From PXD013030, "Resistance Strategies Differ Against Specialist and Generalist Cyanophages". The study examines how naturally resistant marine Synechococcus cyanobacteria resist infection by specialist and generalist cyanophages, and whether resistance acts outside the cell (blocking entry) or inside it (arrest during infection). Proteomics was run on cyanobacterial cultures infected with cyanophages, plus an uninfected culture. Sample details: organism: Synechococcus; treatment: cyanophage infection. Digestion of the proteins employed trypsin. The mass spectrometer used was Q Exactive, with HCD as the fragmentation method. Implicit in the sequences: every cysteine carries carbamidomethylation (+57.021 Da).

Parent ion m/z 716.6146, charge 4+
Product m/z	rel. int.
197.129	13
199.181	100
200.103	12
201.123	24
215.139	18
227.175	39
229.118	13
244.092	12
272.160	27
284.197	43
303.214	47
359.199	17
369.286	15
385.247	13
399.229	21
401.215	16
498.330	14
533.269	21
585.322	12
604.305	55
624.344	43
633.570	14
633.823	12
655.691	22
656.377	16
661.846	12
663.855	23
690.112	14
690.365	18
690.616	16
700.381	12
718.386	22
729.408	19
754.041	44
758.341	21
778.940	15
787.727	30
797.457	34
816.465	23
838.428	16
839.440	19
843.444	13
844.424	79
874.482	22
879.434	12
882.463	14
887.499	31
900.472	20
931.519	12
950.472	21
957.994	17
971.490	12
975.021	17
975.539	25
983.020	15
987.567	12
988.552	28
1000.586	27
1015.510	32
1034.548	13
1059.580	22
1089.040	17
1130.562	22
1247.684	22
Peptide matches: no reliable match
Observed mass: 2862.429 Da